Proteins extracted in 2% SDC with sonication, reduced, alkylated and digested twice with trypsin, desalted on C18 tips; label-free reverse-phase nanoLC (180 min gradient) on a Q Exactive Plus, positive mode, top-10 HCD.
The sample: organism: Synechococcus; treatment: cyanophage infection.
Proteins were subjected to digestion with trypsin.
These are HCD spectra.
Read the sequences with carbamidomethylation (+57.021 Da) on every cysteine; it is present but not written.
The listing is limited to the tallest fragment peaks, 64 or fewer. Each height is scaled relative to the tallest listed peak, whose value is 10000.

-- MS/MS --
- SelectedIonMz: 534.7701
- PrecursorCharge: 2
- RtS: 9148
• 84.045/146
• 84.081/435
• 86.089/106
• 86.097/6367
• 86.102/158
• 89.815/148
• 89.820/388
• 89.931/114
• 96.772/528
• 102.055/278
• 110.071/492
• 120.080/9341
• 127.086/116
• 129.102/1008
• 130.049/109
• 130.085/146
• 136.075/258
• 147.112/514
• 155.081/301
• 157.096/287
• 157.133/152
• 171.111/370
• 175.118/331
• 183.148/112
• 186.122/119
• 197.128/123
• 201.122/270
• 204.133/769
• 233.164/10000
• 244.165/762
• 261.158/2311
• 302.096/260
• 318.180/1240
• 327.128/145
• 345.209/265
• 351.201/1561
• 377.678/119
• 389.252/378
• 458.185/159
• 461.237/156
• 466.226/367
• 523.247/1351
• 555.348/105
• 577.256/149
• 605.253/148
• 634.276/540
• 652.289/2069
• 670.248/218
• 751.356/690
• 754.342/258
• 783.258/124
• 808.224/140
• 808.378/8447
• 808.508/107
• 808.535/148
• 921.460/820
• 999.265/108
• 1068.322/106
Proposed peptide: FLGVEGDFGK
Chance of being right: 99%
Molecular formula: C50H73N11O15
Monoisotopic mass: 1067.5288 Da
Matched intensity: 87%
Backbone bonds with an ion: 9 of 9
Identified fragments:
immonium E-H2O 84.05
immonium K-NH3 84.08
immonium L/I 86.10
immonium E 102.06
immonium F 120.08
y1-H2O 129.10
y1-NH3 130.09
y1 147.11
int(GV) 157.10
int(LG) 171.11
y2-H2O 186.12
y2 204.13
a2 233.16
b2 261.16
int(EGD) 302.10
b3 318.18
y3 351.20
y9++ 461.24
y4 466.23
y5 523.25
y6-H2O 634.28
y6 652.29
y7 751.36
y8 808.38
y9 921.46